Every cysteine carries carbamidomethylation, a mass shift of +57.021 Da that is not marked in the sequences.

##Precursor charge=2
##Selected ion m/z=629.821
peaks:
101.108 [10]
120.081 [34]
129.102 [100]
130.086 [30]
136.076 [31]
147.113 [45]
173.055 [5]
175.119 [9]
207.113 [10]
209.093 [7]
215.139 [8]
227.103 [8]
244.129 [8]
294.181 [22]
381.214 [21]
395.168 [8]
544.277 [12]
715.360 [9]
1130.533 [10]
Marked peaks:
101.108  a1
120.081  Imm-F
129.102  y1-H2O
130.086  y1-NH3
136.076  Imm-Y
147.113  y1
173.055  int. DG
215.139  int. TL
227.103  b2-NH3
244.129  b2
294.181  y2
381.214  y3
544.277  y4
715.360  b7
1130.533  y10
Proposed sequence: KDGAETLYSFK
Confidence: almost certain
Other contenders: none found
Formula: C57H87N13O19
Theoretical neutral mass: 1257.6241 Da
Intensity explained: 91%
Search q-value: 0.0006
Observed mass: 1257.627 Da

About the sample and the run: The sample originates from Rattus norvegicus. The sample: method: nanoLC-MS/MS, data-dependent acquisition, label-free. The proteins were cleaved with trypsin.